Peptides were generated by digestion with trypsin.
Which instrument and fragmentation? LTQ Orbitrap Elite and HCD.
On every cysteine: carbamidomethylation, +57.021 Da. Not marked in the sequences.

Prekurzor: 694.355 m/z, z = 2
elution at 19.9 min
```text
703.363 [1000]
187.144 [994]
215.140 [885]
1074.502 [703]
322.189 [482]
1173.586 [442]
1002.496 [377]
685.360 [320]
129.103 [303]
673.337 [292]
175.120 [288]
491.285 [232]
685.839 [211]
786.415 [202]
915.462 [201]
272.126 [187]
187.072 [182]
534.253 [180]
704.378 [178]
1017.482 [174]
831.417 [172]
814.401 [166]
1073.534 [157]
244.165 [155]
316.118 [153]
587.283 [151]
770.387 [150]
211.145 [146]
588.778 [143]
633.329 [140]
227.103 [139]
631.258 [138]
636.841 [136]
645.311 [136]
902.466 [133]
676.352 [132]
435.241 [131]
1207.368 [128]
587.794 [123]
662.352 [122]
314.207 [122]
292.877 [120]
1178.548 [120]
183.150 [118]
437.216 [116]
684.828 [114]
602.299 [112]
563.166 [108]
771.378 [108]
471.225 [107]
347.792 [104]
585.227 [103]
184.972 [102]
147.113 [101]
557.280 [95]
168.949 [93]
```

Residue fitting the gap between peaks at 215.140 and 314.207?
The residue mass of valine (V) is 99.068, which matches the gap of 99.067.

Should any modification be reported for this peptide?
No, nothing to report.

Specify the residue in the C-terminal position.
Lysine (K)

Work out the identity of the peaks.
147.113 is y1 | 491.285 is y5 | 703.363 is y7 | 831.417 is y8 | 902.466 is y9 | 1017.482 is y10 | 1074.502 is y11 | 1173.586 is y12 | 587.283 is y12^2 | 215.140 is b2 | 314.207 is b3 | 685.360 is b7 | 129.103 is y1-H2O | 814.401 is y8-NH3 | 187.144 is a2 | 685.839 is parent-NH3^2 | 187.072 is int(DA) | 272.126 is int(VGD)

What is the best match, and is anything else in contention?
TLVGDAQPDSGTVK
Chance of being right: 99%
Alternatives: none found

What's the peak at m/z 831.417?
The signal at m/z 831.417 corresponds to y8, namely the last 8 residues (QPDSGTVK), charge 1+.

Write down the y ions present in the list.
y1, y5, y7, y8, y9, y10, y11 and y12.

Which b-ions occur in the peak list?
b2, b3 and b7.

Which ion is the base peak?
The signal at m/z 703.363 corresponds to y7, namely the last 7 residues (PDSGTVK), charge 1+.